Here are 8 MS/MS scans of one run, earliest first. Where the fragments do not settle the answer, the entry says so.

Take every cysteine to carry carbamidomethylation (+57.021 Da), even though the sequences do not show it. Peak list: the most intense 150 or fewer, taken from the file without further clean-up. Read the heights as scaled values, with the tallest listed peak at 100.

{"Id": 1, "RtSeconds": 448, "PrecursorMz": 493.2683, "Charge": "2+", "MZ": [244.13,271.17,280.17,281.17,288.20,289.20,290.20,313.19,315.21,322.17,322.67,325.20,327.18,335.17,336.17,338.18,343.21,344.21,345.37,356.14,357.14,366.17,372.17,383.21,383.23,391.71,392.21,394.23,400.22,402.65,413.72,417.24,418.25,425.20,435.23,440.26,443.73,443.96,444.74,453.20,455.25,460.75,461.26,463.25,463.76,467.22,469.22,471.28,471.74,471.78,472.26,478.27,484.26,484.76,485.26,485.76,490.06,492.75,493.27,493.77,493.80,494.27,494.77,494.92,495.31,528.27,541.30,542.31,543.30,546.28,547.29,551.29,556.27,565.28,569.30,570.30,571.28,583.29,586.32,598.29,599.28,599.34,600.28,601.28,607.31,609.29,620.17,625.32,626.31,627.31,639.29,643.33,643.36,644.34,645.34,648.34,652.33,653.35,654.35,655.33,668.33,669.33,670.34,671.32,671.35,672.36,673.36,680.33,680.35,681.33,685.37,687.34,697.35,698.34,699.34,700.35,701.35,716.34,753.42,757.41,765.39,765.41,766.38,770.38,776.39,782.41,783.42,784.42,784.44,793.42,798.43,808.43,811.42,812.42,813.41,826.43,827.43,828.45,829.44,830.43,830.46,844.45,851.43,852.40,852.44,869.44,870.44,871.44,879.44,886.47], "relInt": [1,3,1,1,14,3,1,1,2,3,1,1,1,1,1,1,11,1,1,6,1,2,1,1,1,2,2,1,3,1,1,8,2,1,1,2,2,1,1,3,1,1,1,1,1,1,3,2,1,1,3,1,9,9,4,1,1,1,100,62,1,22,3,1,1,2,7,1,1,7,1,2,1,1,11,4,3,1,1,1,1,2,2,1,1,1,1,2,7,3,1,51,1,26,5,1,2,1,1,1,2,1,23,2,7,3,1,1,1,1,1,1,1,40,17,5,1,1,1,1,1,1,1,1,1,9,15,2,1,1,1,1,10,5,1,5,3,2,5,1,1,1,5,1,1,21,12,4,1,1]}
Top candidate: VSRPEELR (98%)
Monoisotopic mass: 984.5352 Da; Order taken from the database: S2-R3
Identified fragments: 493.27 (precursor^2); 493.77 (precursor^2 isotope); 643.33 (y5); 698.34 (b6); 644.34 (y5 isotope); 670.34 (a6); 494.27 (precursor^2 2nd isotope); 869.44 (y7-NH3); 699.34 (b6 isotope); 288.20 (y2); 870.44 (y7-NH3 isotope); 343.21 (b3); 569.30 (b5); 811.42 (b7); 484.76 (precursor-NH3^2); 484.26 (precursor-H2O^2); 782.41 (y6-NH3); 417.24 (y3); 671.35 (a6 isotope); 546.28 (y4); 626.31 (y5-NH3); 541.30 (a5); 356.14 (internal PEE); 700.35 (b6 2nd isotope); 645.34 (y5 2nd isotope); 812.42 (b7 isotope); 871.44 (y7-NH3 2nd isotope); 485.26 (precursor-NH3^2 isotope); 570.30 (b5 isotope); 469.22 (internal PEEL); 400.22 (y3-NH3); 289.20 (y2 isotope); 672.36 (a6 2nd isotope); 627.31 (y5-NH3 isotope); 322.17 (y5^2); 271.17 (y2-NH3); 494.77 (precursor^2 3rd isotope); 440.26 (b4); 625.32 (y5-H2O); 443.73 (y7^2); 315.21 (a3); 418.25 (y3 isotope); 528.27 (y4-H2O); 391.71 (y6-NH3^2); 551.29 (b5-H2O); 325.20 (b3-H2O); 701.35 (b6 3rd isotope); 680.33 (b6-H2O); 357.14 (internal PEE isotope); 673.36 (a6 3rd isotope); 344.21 (b3 isotope); 681.33 (b6-H2O isotope); 322.67 (y5^2 isotope); 542.31 (a5 isotope); 435.23 (y7-NH3^2); 793.42 (b7-H2O); 886.47 (y7)

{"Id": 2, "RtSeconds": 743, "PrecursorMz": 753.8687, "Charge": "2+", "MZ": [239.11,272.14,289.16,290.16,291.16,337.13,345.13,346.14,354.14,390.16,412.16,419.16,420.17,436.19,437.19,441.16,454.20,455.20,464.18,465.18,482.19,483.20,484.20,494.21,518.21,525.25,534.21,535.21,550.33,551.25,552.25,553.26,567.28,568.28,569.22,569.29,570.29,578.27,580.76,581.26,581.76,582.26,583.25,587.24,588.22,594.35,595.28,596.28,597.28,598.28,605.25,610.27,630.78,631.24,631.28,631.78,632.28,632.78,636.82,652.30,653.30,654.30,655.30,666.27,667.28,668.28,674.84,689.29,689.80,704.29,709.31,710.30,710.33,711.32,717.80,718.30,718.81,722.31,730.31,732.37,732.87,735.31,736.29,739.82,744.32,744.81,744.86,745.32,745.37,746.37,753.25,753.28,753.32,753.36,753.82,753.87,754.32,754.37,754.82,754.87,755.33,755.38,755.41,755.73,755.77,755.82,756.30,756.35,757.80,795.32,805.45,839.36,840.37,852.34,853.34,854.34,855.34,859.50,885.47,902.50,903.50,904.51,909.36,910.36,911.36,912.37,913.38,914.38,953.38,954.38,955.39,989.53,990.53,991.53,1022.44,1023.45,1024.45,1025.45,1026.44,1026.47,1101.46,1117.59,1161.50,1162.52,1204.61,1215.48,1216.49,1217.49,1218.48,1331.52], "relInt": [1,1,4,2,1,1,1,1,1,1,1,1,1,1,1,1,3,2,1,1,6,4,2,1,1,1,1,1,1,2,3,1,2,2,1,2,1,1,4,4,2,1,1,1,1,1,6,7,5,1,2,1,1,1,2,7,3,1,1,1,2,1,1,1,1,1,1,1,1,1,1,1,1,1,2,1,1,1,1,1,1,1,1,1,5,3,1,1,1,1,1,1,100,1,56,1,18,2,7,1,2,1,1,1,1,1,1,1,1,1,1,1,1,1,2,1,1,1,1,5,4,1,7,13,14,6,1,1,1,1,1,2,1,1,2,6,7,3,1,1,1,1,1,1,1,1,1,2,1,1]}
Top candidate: ASGSSQSPPNLKYK[+43.0058] (25%) / ASGSSQSPPNLK[+43.0058]YK (15%)
Identified fragments under the best match: 902.50 (y7); 903.50 (y7 isotope); 754.37 (precursor^2 isotope); 989.53 (y8); 605.25 (b7); 753.87 (precursor^2); 587.24 (b7-H2O); 904.51 (y7 2nd isotope); 805.45 (y6); 990.53 (y8 isotope); 518.21 (b6); 1117.59 (y9); 885.47 (y7-NH3); 755.38 (precursor^2 3rd isotope); 745.37 (precursor-NH3^2); 588.22 (b7-NH3); 754.87 (precursor^2 2nd isotope); 594.35 (y4); 674.84 (y12^2); 1026.47 (b11); 744.86 (precursor-H2O^2); 1204.61 (y10); 390.16 (b5); 991.53 (y8 2nd isotope)

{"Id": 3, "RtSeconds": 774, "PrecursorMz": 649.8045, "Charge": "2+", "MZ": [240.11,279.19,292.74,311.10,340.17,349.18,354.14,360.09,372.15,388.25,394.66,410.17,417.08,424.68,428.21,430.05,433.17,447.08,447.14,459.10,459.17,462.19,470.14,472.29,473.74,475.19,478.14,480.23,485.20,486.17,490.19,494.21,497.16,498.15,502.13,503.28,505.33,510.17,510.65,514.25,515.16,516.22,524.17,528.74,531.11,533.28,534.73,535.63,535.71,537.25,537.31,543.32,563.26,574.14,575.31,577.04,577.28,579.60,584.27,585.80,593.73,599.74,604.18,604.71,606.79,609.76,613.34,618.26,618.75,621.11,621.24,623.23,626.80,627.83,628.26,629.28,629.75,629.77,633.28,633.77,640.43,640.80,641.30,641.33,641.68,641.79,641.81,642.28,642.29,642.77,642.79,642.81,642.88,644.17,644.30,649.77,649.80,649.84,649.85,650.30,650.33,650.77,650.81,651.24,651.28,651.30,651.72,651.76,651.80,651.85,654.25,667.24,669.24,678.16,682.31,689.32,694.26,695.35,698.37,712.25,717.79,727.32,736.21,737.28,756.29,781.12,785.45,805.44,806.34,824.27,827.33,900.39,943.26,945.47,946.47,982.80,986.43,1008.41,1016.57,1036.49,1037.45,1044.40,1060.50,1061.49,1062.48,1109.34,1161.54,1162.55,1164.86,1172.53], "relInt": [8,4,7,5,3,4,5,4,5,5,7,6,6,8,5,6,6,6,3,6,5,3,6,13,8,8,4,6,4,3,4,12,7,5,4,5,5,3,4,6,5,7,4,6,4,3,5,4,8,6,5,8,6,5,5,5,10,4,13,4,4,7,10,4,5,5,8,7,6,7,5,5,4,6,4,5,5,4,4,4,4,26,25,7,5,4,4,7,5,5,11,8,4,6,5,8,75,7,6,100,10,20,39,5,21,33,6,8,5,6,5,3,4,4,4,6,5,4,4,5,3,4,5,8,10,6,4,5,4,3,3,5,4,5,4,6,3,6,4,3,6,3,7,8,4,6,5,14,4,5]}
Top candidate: HTDCLEAPLSR (75%)
Identified fragments: 650.30 (precursor^2 isotope); 649.80 (precursor^2); 650.81 (precursor^2 2nd isotope); 640.80 (precursor-H2O^2); 641.30 (precursor-H2O^2 isotope); 472.29 (y4); 756.29 (b6); 543.32 (y5); 1060.50 (y9); 1037.45 (b9); 945.47 (y8); 1161.54 (y10); 354.14 (b3); 946.47 (y8 isotope); 785.45 (y7); 827.33 (b7)

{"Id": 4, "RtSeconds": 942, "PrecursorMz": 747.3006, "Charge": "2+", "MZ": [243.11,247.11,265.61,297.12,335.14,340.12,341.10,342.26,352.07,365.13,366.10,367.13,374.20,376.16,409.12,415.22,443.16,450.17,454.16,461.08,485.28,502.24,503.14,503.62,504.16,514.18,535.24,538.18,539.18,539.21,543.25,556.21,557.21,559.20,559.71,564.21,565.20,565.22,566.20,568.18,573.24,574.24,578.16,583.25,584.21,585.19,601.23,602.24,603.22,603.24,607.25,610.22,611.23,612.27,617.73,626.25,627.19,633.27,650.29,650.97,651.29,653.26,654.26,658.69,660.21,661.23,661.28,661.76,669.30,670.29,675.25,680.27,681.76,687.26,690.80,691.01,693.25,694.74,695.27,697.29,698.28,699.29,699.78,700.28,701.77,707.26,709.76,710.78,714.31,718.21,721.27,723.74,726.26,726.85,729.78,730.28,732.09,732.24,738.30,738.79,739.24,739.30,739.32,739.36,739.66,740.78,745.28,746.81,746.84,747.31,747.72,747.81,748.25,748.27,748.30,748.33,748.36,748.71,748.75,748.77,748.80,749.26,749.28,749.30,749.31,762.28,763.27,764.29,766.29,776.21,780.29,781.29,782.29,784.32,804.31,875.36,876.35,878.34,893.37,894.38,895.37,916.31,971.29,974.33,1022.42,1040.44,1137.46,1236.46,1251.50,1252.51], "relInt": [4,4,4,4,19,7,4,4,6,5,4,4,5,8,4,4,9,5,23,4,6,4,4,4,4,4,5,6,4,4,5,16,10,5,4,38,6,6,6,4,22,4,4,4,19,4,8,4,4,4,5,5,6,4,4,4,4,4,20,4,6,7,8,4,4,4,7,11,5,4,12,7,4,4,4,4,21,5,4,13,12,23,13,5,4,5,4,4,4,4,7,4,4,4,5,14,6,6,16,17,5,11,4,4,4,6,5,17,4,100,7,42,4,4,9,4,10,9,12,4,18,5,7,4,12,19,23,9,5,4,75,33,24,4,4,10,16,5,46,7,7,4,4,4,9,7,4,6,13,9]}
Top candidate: GNANN[-17.0265]FLSENDCR (45%) / GNAN[-17.0265]NFLSENDCR (25%)
Identified fragments under the best match: 780.29 (y6); 893.37 (y7); 564.21 (y4); 781.29 (y6 isotope); 454.16 (b5); 763.27 (y6-NH3); 573.24 (a6); 693.25 (y5); 335.14 (y2); 584.21 (b6-NH3); 762.28 (y6-H2O); 738.79 (precursor-NH3^2); 876.35 (y7-NH3); 738.30 (precursor-H2O^2); 1251.50 (y10); 697.29 (b7-NH3); 675.25 (y5-H2O); 661.76 (y11^2); 739.30 (precursor-NH3^2 isotope); 875.36 (y7-H2O); 1022.42 (y8-H2O); 1252.51 (y10 isotope); 601.23 (b6); 340.12 (b4-NH3); 1040.44 (y8); 653.26 (y11-NH3^2); 565.22 (y4 isotope); 450.17 (y3); 1137.46 (y9); 617.73 (y10-NH3^2); 574.24 (a6 isotope); 602.24 (b6 isotope); 626.25 (y10^2); 714.31 (b7); 243.11 (b3); 784.32 (b8-NH3)

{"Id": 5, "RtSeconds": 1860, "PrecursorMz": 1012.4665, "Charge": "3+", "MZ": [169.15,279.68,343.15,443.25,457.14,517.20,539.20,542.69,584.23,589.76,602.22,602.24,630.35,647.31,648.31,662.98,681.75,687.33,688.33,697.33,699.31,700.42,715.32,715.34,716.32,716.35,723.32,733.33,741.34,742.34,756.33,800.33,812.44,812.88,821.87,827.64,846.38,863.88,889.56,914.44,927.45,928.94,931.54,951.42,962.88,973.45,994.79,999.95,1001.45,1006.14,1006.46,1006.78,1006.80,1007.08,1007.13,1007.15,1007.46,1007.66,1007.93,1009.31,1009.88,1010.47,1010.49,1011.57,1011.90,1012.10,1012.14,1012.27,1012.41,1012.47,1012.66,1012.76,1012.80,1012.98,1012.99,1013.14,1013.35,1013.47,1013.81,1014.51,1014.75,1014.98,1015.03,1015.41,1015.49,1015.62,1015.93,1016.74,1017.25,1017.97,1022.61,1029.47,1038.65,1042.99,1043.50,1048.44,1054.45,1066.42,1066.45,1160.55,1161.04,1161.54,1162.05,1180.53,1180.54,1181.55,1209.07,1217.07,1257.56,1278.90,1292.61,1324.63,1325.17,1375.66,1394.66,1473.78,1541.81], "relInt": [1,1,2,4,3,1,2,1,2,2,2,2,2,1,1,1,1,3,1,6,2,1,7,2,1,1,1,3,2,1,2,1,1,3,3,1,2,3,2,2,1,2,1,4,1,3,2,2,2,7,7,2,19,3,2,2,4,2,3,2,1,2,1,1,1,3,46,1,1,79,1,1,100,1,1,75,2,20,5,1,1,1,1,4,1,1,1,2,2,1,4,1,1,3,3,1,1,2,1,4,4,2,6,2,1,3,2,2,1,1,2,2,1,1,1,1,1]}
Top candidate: QEESQIPGKEEEASVTILDSSEEDKEK isolated at M+1 (80%)
Identified fragments: 1012.80 (precursor^3 2nd isotope); 1012.47 (precursor^3 isotope); 1013.14 (precursor^3 3rd isotope); 1012.14 (precursor^3); 1006.80 (precursor-H2O^3 2nd isotope); 715.32 (b6); 1006.46 (precursor-H2O^3 isotope); 1006.14 (precursor-H2O^3); 697.33 (y12^2); 443.25 (internal TILD); 1160.55 (y21^2); 951.42 (y8); 687.33 (a6); 812.88 (b15-NH3^2); 846.38 (y7-H2O); 1010.47 (y18-H2O^2); 602.24 (b5); 1007.13 (precursor-H2O^3 3rd isotope); 1292.61 (y11); 584.23 (b5-H2O); 1324.63 (y24^2); 1217.07 (y22^2); 648.31 (y5); 688.33 (a6 isotope); 1048.44 (y9-H2O); 1066.45 (y9); 716.32 (b6 isotope); 1375.66 (y12-H2O)

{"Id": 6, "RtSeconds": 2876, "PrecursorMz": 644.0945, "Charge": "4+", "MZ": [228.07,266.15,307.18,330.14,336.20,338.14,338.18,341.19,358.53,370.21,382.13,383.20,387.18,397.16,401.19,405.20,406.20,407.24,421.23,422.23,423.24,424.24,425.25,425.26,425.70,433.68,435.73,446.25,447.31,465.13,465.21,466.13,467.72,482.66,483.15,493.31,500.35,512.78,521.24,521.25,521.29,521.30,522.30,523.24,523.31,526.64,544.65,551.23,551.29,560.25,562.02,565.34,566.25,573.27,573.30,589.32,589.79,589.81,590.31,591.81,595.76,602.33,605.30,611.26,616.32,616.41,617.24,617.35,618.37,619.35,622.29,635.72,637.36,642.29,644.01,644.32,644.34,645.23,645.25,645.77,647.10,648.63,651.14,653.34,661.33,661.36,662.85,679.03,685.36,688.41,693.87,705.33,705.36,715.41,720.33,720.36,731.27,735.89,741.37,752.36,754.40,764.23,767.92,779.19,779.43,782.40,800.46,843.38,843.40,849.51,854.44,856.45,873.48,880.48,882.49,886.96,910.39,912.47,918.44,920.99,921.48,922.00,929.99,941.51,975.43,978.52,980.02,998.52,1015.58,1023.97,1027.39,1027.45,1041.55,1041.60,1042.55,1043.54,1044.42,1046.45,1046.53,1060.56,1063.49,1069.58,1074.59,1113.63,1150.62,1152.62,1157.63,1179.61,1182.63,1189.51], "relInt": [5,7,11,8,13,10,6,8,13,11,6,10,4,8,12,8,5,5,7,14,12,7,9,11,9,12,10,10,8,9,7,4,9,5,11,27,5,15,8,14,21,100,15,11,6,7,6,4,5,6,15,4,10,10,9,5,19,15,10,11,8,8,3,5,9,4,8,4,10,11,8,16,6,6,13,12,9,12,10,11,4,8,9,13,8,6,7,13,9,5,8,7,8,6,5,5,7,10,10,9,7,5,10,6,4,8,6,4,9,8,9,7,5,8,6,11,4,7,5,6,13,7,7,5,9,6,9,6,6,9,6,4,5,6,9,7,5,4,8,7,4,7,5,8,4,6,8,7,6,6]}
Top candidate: PPGLGVPPPQTLQLHSVTHVIEEK (60%)
Identified fragments: 521.30 (b6); 493.31 (a6); 521.29 (y9^2); 589.81 (y10^2); 522.30 (b6 isotope); 422.23 (b5); 921.48 (y16-NH3^2); 618.37 (b7); 590.31 (y10^2 isotope); 405.20 (y3); 754.40 (y6); 929.99 (y16^2); 637.36 (y11-H2O^2); 523.31 (b6 2nd isotope); 978.52 (y17^2); 338.18 (internal LHS); 715.41 (b8); 1152.62 (y21-H2O^2); 920.99 (y16-H2O^2); 406.20 (y3 isotope); 1041.55 (b11); 387.18 (y3-H2O); 617.35 (y5)

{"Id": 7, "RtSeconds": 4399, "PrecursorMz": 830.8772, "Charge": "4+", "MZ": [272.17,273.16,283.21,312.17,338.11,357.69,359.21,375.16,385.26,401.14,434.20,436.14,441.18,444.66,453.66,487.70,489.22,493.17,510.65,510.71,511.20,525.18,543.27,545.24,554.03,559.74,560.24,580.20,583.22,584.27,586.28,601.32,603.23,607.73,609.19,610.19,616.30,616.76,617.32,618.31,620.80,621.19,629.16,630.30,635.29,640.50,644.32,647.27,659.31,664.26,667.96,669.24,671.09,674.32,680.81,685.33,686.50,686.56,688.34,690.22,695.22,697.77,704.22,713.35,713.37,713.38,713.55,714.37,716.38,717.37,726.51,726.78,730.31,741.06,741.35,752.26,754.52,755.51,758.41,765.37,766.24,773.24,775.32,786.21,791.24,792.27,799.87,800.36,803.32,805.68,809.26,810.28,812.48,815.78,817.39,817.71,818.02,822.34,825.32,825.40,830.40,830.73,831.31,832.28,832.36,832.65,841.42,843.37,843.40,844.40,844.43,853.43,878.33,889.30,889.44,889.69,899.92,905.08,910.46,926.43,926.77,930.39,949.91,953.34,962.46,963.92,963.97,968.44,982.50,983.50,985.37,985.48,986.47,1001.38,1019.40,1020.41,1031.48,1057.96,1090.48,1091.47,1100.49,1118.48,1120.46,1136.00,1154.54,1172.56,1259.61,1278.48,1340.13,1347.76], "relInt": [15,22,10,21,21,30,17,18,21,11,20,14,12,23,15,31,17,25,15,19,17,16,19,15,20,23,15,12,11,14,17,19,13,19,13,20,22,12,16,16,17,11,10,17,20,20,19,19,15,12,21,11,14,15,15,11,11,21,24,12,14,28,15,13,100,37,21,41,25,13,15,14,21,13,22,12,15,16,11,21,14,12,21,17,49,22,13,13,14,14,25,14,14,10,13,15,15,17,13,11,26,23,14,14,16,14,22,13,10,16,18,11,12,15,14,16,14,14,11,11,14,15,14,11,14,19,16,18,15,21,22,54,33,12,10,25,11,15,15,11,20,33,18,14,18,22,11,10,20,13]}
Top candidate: STCSGDSGGPLVCDGVLQGITSWGSQPCALPR isolated at M+1 (90%)
Monoisotopic mass: 3318.5067 Da; Order taken from the database: S1-S4, D6-S7, P10-L11, D14-Q18, G19-S22, G24-S25, P27-A29, P31-R32
Identified fragments: 985.48 (y9); 791.24 (b9-H2O); 713.38 (y6); 1118.48 (b12); 493.17 (b5); 809.26 (b9); 841.42 (y7); 765.37 (y14^2); 385.26 (y3); 1100.49 (b12-H2O); 968.44 (y9-NH3); 1154.54 (y10-NH3); 620.80 (y11-H2O^2); 586.28 (y10^2); 272.17 (y2); 1090.48 (a12); 695.22 (b7); 436.14 (b4); 752.26 (b8); 1001.38 (b11-H2O); 1091.47 (a12 isotope); 910.46 (y8-H2O); 1278.48 (b13); 1019.40 (b11)

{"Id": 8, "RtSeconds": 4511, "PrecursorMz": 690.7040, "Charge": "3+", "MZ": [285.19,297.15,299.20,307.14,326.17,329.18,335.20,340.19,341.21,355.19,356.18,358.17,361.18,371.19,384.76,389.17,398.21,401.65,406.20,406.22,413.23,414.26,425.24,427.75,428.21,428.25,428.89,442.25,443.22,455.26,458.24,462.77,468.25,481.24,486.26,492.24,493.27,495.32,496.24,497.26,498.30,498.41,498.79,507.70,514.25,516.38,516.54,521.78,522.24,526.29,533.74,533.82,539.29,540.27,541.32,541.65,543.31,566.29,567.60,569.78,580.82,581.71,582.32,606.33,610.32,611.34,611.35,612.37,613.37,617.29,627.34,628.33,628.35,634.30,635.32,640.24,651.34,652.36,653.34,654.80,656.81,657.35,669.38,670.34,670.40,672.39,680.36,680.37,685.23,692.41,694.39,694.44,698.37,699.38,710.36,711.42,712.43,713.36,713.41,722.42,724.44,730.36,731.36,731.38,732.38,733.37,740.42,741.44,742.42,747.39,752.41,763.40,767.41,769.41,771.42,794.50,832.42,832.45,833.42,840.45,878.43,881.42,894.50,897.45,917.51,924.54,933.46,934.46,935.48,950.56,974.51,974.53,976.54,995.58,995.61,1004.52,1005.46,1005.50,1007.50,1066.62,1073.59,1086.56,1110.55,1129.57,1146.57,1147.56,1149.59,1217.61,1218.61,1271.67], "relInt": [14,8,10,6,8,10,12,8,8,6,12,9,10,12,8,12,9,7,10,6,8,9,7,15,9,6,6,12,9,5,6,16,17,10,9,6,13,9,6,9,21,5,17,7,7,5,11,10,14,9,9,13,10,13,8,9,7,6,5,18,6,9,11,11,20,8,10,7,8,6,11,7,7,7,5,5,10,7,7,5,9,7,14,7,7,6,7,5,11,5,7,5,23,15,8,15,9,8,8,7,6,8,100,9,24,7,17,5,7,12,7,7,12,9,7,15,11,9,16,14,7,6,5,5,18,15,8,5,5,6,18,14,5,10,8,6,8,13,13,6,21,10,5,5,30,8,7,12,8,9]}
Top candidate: IISGGLAGALAAAATTPLDVCK (90%)
Monoisotopic mass: 2069.1191 Da; Order taken from the database: I1-L6, P17-D19, C21-K22
Identified fragments: 1146.57 (y11); 740.42 (b9); 924.54 (b11); 669.38 (b8); 1217.61 (y12); 832.42 (y7); 406.20 (y3); 995.58 (b12); 731.38 (y6); 712.43 (a9); 933.46 (y8); 541.32 (b6); 713.36 (y6-H2O); 1218.61 (y12 isotope); 612.37 (b7); 722.42 (b9-H2O); 617.29 (y5-NH3); 1066.62 (b13); 307.14 (y2); 934.46 (y8 isotope)

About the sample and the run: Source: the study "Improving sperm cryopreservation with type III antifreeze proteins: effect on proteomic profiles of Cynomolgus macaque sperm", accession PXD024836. Sample conditions: organism: Macaca fascicularis; material: sperm. Proteins were digested with trypsin. Tandem mass spectra were obtained on timsTOF Pro.